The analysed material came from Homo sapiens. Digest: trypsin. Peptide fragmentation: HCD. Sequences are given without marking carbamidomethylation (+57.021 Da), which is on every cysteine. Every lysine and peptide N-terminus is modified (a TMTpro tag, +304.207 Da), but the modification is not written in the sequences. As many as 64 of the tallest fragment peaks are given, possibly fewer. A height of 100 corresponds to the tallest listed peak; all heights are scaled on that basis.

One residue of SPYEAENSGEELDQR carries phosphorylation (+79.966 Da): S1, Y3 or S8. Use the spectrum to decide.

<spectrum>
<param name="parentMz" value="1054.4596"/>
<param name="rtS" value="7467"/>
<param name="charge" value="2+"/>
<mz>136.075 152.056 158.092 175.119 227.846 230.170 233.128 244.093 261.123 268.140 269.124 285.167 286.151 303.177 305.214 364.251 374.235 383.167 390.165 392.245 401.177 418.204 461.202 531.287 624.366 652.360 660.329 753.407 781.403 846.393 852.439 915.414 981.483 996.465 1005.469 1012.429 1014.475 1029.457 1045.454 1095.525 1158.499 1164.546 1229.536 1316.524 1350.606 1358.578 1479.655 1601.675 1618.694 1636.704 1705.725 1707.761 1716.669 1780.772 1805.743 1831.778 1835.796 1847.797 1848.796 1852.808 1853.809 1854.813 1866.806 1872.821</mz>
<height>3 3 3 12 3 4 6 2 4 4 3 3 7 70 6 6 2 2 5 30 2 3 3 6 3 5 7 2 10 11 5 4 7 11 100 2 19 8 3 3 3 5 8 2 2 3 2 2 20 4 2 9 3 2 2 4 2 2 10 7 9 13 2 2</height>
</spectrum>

Take b(3) at 652.360, b(4) at 781.403 and b(6) at 981.483: this evidence fits S8 and not Y3. The site that agrees with b(1) at 392.245, b(4) at 781.403 and b(6) at 981.483 is S8 and not S1. The peptide is SPYEAENS(+79.97)GEELDQR; the site is S8.

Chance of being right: 0.99
Ions assigned:
136.08  immonium Y
158.09  y(1)-NH3
175.12  y(1)
233.13  int(PY-CO)
244.09  int(EN)
261.12  int(PY)
285.17  y(2)-H2O
286.15  y(2)-NH3
303.18  y(2)
305.21  cleaved tag
364.25  a(1)
390.17  int(PYE)
392.25  b(1)
401.18  y(3)-NH3
418.20  y(3)
461.20  int(PYEA)
531.29  y(4)
624.37  a(3)
652.36  b(3)
660.33  y(5)
753.41  a(4)
781.40  b(4)
846.39  y(7)
852.44  b(5)
915.41  y(8)-H3PO4
981.48  b(6)
1005.47  prec-H3PO4 2+
1029.46  y(9)-H3PO4
1045.45  prec-H2O 2+
1095.53  b(7)
1158.50  y(10)-H3PO4
1164.55  b(8)-H3PO4
1229.54  y(11)-H3PO4
1350.61  b(10)-H3PO4
1358.58  y(12)-H3PO4
1479.66  b(11)-H3PO4
1618.69  y(14)-H3PO4
1707.76  b(13)-H3PO4
1716.67  y(14)
1805.74  b(13)